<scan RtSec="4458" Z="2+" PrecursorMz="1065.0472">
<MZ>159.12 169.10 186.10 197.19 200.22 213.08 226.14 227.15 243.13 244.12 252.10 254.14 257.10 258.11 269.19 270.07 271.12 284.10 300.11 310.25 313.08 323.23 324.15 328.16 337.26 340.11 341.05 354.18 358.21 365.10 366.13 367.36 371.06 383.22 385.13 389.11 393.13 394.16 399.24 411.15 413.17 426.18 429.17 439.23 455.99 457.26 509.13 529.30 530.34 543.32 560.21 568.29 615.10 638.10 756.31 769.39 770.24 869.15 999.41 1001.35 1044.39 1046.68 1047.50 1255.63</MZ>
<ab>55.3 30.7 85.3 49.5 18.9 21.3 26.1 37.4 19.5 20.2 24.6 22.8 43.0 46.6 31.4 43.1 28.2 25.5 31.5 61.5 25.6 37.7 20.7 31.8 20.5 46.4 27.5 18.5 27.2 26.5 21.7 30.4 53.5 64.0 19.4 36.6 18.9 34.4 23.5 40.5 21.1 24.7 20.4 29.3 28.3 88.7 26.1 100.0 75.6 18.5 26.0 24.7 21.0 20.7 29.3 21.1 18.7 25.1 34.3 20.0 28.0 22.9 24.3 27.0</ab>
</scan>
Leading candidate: ANATAWLKDNPETAKEIEK (high)
Modifications: none | Bonds covered: 7 of 18 | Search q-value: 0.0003 | Observed mass: 2128.080 Da | Order not shown by the fragments: A1-N2, L7-N10, P11-E16, I17-K19
Annotation:
imm(W): 159.12
b2-NH3: 169.10
b2: 186.10
b3: 257.10
b4-H2O: 340.11
b4: 358.21
y3: 389.11
b5-H2O: 411.15
b5: 429.17
b10++: 543.32
b6: 615.10
y9: 1044.39
y11-H2O: 1255.63

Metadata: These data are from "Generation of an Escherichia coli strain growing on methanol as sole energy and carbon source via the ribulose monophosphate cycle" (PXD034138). The sample material stems from Escherichia coli. Experimental condition: material: cells. The proteins were cleaved with trypsin. Run on Orbitrap Fusion Lumos. Expect fragment mass errors of up to 0.5 m/z.